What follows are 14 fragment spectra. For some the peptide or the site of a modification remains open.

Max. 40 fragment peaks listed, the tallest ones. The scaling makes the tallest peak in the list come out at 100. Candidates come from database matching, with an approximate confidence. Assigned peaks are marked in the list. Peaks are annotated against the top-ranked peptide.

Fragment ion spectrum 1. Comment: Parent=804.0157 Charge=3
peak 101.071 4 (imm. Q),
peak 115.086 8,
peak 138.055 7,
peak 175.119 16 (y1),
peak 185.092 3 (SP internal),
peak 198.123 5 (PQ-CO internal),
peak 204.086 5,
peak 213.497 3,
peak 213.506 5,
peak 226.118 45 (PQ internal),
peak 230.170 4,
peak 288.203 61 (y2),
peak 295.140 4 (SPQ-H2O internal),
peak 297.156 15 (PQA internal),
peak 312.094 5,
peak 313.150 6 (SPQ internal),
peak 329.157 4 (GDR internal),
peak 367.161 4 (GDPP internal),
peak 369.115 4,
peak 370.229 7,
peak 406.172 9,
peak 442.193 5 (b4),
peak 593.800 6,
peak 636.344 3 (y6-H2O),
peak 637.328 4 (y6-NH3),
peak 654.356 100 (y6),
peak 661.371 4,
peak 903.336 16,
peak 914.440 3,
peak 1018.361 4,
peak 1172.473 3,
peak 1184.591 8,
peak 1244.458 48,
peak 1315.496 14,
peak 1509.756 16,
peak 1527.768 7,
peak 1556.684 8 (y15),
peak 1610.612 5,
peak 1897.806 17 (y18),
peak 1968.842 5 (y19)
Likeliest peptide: [+42.0106]-SSPQAPEDGQGC[+57.0215]GDRGDPPGDLR
How sure: fairly confident, 90%

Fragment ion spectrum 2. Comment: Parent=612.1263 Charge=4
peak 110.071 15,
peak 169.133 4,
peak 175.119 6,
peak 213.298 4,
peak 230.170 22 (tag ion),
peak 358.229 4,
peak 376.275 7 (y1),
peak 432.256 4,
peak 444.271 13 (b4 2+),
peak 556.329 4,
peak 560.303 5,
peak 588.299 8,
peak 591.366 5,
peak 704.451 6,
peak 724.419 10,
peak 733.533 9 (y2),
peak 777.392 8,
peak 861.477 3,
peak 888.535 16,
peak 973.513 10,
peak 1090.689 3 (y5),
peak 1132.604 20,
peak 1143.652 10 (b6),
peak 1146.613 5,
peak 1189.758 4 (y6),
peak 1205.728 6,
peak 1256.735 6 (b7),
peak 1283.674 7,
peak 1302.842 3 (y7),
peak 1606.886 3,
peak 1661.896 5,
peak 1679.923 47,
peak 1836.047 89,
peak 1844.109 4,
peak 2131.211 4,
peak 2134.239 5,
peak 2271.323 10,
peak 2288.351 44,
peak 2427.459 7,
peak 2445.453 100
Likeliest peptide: [+229.1629]-NK[+229.1629]ADQQLVEIDK[+229.1629]K[+229.1629]
How sure: fairly confident, 90%

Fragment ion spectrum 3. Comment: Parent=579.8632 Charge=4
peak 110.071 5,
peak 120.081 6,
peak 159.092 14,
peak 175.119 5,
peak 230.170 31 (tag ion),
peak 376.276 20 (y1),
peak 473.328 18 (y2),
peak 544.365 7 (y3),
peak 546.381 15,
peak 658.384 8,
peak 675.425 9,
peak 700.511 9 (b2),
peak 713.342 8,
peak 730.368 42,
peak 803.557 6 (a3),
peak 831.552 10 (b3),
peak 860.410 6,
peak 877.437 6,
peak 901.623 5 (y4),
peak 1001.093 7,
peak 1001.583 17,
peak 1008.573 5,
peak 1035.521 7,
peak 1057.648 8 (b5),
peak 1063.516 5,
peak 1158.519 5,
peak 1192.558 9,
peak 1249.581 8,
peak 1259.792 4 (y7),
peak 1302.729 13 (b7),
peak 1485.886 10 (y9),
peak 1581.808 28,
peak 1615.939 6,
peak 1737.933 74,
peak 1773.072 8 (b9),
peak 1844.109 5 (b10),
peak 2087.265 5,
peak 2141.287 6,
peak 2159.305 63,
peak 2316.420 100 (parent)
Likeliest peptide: [+229.1629]-LK[+229.1629]MPEMNIK[+229.1629]APK[+229.1629]
How sure: confident, 99%

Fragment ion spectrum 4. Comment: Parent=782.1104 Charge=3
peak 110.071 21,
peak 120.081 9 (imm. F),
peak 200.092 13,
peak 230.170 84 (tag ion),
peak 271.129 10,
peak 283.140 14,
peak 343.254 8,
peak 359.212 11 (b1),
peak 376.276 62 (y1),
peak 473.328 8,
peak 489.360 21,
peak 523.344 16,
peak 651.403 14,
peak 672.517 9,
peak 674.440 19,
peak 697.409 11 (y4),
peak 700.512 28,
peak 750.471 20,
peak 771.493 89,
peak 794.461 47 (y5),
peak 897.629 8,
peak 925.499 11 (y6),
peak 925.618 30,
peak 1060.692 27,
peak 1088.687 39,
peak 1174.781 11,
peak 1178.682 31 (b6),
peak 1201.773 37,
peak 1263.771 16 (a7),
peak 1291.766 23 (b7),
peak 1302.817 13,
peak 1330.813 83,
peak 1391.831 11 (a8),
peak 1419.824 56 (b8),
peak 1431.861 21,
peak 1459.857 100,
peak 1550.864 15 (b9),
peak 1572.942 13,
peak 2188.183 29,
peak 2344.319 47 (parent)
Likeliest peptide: [+229.1629]-ELEK[+229.1629]YGIQMPSFSK[+229.1629]
How sure: fairly confident, 95%

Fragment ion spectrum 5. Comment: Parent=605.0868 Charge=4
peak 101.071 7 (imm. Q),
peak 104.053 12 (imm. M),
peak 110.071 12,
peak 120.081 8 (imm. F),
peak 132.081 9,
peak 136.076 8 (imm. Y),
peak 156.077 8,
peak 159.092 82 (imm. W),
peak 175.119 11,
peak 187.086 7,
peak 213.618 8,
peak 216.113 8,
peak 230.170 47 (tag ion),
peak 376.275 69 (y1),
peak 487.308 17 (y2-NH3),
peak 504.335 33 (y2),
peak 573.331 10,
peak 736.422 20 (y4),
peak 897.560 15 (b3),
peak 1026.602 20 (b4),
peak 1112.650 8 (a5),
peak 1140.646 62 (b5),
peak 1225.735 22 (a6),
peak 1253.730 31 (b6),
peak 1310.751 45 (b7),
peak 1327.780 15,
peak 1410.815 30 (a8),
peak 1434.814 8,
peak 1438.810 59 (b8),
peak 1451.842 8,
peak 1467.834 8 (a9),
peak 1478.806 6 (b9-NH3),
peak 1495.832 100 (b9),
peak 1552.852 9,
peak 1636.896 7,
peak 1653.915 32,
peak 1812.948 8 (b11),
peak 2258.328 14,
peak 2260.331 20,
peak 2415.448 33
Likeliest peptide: [+229.1629]-FYK[+229.1629]ENLGQGWMTQK[+229.1629]
How sure: confident, 99%

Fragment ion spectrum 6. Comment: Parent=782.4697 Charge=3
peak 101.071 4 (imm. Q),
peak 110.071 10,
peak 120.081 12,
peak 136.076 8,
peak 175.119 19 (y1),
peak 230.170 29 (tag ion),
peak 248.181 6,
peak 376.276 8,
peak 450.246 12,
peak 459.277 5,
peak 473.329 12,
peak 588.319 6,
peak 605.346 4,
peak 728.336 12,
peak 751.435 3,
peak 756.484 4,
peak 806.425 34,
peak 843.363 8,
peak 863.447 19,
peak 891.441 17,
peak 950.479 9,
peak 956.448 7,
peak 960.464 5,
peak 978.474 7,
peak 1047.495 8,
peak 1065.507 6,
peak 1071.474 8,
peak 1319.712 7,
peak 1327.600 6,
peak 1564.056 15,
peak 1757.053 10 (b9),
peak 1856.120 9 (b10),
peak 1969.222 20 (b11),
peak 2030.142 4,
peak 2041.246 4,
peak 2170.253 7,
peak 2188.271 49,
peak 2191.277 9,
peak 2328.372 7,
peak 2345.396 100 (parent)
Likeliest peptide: [+229.1629]-QK[+229.1629]LEK[+229.1629]AENQVLAMR
How sure: fairly confident, 90%

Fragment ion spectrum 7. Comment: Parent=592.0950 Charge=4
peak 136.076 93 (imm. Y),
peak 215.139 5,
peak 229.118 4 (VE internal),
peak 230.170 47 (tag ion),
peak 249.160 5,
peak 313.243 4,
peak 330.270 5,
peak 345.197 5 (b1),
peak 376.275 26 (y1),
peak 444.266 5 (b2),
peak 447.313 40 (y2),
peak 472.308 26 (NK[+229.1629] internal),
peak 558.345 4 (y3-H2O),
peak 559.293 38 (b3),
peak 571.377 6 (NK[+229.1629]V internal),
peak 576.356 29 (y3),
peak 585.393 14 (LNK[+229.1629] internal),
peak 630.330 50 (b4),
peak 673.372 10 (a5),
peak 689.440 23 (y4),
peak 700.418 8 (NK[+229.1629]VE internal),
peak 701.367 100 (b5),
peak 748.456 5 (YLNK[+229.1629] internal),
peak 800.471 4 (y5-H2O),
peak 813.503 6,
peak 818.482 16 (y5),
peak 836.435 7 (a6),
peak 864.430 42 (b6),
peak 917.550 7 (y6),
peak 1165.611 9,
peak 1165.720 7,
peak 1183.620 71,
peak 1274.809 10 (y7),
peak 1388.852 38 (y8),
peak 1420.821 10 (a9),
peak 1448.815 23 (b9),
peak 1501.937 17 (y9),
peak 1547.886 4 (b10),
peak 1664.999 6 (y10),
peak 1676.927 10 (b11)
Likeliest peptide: [+229.1629]-DVDAAYLNK[+229.1629]VELEAK[+229.1629]
How sure: confident, 99%

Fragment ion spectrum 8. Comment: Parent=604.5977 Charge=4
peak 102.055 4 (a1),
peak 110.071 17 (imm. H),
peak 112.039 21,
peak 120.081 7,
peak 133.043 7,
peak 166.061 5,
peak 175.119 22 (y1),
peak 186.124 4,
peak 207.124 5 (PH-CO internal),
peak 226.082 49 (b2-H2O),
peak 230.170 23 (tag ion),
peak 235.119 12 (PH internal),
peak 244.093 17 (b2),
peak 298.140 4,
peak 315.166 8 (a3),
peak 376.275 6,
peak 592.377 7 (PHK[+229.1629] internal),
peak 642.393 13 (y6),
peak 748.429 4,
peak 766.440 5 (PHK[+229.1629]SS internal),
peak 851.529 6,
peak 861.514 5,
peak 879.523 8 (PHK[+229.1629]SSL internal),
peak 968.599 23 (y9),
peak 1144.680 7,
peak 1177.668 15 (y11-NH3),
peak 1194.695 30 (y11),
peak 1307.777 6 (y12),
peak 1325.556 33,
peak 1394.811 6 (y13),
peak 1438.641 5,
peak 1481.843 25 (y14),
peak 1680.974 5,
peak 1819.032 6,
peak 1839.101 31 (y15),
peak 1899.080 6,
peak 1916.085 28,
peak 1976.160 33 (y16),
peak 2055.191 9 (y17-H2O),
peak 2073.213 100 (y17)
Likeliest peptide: [+42.0106]-SNVPHK[+229.1629]SSLPEGIRPGTVLR
How sure: confident, 99%

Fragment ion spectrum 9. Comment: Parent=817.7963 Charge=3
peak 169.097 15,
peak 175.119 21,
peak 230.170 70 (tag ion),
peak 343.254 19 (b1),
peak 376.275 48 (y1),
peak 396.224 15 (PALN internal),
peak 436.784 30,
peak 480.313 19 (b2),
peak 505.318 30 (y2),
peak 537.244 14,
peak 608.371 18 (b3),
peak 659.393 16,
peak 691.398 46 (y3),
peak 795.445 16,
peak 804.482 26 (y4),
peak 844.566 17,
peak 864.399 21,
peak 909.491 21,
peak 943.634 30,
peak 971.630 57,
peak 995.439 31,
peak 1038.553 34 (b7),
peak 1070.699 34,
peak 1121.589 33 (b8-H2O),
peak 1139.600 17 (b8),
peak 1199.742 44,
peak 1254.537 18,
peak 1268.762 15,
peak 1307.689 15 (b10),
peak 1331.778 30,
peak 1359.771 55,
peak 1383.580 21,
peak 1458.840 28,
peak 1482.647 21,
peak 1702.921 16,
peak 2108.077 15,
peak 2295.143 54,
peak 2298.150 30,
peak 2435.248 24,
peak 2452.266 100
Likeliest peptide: [+229.1629]-IHQSTNQTPALNLLWEK[+229.1629]
How sure: confident, 99%

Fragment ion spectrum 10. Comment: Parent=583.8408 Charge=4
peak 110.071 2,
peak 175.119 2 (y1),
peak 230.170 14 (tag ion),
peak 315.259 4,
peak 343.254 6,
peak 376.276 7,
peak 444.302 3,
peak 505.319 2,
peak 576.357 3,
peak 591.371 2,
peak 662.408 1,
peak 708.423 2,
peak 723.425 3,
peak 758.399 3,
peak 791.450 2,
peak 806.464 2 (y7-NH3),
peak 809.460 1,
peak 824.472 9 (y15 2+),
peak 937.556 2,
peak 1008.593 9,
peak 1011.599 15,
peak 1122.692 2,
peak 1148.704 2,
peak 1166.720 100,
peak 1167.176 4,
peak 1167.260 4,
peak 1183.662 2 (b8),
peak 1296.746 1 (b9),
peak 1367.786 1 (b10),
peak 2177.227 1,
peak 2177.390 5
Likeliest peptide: [+229.1629]-EGLRQELQLAAAPQRPAVR
How sure: fairly confident, 90%

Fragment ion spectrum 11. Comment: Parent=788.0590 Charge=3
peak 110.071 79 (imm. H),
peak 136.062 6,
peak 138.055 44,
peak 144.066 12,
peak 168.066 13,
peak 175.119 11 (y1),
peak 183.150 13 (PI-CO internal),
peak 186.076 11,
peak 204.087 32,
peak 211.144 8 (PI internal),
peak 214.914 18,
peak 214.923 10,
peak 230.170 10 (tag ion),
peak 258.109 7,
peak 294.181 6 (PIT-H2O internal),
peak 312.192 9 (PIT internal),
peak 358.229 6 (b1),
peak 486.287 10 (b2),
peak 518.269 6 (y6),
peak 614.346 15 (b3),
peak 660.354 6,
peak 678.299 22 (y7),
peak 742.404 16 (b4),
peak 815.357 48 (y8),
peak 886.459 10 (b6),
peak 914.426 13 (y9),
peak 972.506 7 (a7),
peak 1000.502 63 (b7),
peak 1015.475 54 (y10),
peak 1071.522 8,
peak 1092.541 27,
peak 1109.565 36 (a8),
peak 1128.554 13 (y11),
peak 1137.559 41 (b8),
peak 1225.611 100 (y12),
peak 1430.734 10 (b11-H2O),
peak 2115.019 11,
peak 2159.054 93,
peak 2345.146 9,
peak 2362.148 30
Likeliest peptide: [+229.1629]-QQQQSGNHPITVHC[+57.0215]SAGAGR
How sure: confident, 99%

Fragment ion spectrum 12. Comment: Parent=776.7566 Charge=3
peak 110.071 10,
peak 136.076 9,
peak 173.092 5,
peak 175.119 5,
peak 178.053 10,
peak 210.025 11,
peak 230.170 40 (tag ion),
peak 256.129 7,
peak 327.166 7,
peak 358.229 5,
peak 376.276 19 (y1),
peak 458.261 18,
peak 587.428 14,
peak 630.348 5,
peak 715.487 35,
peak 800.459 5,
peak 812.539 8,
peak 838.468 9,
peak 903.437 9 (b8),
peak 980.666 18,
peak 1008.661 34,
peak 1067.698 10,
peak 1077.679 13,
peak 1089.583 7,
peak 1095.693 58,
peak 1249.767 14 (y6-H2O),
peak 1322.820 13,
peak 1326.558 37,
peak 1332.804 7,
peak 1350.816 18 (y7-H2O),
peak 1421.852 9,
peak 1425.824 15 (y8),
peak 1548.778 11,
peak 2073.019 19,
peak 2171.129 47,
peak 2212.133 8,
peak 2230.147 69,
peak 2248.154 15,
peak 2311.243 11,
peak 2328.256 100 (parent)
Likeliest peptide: [+229.1629]-GGAGTSQDGTSK[+229.1629]NWFK[+229.1629]
How sure: tentative, 60%
Not ruled out: something else (tentative, 40%)

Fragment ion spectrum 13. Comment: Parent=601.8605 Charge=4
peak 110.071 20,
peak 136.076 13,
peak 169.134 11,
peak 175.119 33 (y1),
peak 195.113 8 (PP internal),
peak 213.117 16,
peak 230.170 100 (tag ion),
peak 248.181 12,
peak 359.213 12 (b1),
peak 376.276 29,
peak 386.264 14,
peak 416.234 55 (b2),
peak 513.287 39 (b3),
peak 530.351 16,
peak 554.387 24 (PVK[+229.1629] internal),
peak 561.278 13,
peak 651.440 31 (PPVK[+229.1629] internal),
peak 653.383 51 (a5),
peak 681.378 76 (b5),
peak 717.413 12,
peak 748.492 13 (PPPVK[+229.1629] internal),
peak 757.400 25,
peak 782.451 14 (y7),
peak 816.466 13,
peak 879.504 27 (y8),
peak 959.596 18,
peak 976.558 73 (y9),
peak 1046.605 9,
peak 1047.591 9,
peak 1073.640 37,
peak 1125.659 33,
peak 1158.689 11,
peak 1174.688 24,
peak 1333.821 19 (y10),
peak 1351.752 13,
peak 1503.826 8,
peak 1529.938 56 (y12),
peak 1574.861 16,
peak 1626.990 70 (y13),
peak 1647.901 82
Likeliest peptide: [+229.1629]-EGPPAPPPVK[+229.1629]PPPSPVNIR
How sure: confident, 99%

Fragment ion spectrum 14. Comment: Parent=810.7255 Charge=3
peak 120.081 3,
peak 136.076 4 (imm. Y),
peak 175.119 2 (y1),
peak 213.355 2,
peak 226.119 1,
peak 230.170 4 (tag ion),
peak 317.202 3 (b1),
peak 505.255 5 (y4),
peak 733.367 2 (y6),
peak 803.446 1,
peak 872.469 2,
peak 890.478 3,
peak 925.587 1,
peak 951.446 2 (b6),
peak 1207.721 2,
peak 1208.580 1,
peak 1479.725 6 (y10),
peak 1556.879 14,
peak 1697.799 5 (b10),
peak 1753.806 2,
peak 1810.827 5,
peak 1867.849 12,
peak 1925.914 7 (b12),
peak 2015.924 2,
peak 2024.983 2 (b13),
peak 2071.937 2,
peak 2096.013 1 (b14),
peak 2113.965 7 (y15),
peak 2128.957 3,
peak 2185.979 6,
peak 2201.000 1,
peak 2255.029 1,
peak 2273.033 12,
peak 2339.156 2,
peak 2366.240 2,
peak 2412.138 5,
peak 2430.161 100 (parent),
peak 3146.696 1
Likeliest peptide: [+229.1629]-SPC[+57.0215]YVDK[+229.1629]NC[+57.0215]DLDVAC[+57.0215]R
How sure: fairly confident, 90%

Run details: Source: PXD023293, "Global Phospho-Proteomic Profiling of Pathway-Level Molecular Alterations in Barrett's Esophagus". Taxonomy: Homo sapiens. The proteins were cleaved with trypsin. Recorded on Q Exactive HF-X. Peaks come from MaxQuant's processed lists, in which most multiply charged fragments are given as 1+.